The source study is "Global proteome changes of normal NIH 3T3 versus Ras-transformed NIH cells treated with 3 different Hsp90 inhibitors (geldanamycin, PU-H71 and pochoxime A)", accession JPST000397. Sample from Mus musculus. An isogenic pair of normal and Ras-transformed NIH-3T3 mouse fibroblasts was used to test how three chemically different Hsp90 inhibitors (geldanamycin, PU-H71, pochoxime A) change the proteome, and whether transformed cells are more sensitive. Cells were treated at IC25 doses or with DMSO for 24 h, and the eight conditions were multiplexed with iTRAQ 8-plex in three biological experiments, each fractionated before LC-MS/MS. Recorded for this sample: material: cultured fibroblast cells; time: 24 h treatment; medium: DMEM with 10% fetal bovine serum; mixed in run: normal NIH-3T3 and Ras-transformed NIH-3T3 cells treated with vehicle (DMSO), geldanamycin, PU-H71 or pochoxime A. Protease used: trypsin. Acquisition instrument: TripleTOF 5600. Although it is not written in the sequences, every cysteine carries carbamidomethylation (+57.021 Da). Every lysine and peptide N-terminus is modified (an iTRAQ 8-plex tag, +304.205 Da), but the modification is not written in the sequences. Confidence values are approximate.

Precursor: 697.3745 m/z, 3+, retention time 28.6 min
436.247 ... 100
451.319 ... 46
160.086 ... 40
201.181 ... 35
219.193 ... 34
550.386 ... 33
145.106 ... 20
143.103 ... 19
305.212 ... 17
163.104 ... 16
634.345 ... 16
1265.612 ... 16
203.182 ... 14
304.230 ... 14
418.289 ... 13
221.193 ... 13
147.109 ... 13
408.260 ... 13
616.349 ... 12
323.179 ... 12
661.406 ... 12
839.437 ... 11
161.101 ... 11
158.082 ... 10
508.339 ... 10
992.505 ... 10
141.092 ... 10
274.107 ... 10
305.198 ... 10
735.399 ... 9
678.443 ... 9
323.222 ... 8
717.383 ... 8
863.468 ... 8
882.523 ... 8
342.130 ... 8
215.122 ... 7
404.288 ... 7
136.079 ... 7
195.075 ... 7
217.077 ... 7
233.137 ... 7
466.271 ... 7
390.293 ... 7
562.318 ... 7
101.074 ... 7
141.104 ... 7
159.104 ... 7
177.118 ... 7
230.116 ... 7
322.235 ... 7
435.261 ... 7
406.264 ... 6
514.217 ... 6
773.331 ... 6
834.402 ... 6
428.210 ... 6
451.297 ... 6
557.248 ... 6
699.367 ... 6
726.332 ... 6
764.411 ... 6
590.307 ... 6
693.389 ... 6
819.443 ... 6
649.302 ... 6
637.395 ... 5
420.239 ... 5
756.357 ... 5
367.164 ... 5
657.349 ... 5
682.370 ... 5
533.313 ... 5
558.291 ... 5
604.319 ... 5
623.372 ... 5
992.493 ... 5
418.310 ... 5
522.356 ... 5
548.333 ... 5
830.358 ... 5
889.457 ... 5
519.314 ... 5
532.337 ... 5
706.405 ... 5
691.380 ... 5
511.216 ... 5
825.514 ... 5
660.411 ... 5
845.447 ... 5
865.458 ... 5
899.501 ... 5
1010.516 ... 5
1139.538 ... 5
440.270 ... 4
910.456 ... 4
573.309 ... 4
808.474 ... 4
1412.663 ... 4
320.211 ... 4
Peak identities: 451.319 [y1 +K], 550.386 [y2 +V], 678.443 [y3 +Q], 825.514 [y4 +F], 882.523 [y5 +G], 436.247 [b1 +M], 533.313 [b2 +P], 634.345 [b3 +T], 735.399 [b4 +T], 863.468 [b5 +Q], 992.505 [b6 +E], 1265.612 [b9 +TDG], 1412.663 [b10 +F], 661.406 [y3-NH3], 808.474 [y4-NH3], 616.349 [b3-H2O], 717.383 [b4-H2O], 845.447 [b5-H2O], 408.260 [a1], 691.380 [prec-H2O+++], 428.210 [int. PTTQ], 305.212 [intact tag]
Candidate: MPTTQETDGFQVK (very strong, 99%)
Monoisotopic mass: 2089.0975 Da; Precursor mass error: +2.0 ppm; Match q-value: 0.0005